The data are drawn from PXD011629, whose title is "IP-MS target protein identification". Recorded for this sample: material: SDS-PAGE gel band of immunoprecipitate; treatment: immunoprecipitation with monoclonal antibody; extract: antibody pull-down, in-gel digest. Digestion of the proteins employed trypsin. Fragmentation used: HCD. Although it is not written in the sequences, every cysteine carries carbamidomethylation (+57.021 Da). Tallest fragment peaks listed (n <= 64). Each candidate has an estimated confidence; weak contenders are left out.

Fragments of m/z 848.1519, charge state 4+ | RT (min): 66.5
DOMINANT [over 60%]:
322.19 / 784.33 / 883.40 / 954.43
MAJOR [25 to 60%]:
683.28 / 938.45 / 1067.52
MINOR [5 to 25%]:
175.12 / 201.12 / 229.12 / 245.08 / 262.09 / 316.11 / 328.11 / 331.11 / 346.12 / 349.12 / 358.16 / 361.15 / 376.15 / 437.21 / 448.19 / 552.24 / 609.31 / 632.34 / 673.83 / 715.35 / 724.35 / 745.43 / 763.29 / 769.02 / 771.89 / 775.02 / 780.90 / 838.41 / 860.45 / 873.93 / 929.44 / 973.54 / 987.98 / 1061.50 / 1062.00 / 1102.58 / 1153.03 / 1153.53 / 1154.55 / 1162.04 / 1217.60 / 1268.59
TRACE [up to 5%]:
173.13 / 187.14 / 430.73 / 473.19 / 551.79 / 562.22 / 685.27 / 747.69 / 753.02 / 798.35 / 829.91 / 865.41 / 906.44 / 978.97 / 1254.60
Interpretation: KKM[+15.9949]DLIDLEDETIDAEVM[+15.9949]NSLAVTMDDFR, high, 99%
Mods: oxidation on M3 and oxidation on M18; Molecular formula: C142H233N35O54S3; Theoretical neutral mass: 3388.5724 Da
What each peak is: y(1) 175.12, y(2) 322.19, y(3) 437.21, y(4) 552.24, y(5) 683.28, y(6) 784.33, y(7) 883.40, y(8) 954.43, y(9) 1067.52, y(10) 1154.55, y(11) 1268.59, b(5) 632.34, b(6) 745.43, b(7) 860.45, b(7)(2+) 430.73, b(8) 973.54, b(9) 1102.58, b(9)(2+) 551.79, b(10) 1217.60, b(10)(2+) 609.31, b(11)(2+) 673.83, b(12)(2+) 724.35, b(13)(2+) 780.90, b(14)(2+) 838.41, b(15)(2+) 873.93, b(16)(2+) 938.45, b(17)(2+) 987.98, b(18)(2+) 1061.50, b(20)(2+) 1162.04, b(20)(3+) 775.02, b(12)-18(2+) 715.35, b(13)-18(2+) 771.89, b(15)-17(2+) 865.41, b(16)-18(2+) 929.44, b(17)-18(2+) 978.97, b(20)-18(2+) 1153.03, b(20)-17(2+) 1153.53, int. SL-28 173.13, int. SL 201.12, int. DL 229.12, int. ED 245.08, int. M[+15.9949]N 262.09, int. DAE 316.11, int. DET-18 328.11, int. M[+15.9949]NS-18 331.11, int. DET 346.12, int. M[+15.9949]NS 349.12, int. DLE 358.16, int. VM[+15.9949]N 361.15, int. M[+15.9949]DL 376.15, int. VM[+15.9949]NS 448.19, int. DLED 473.19, b(18)(2+) iso1 1062.00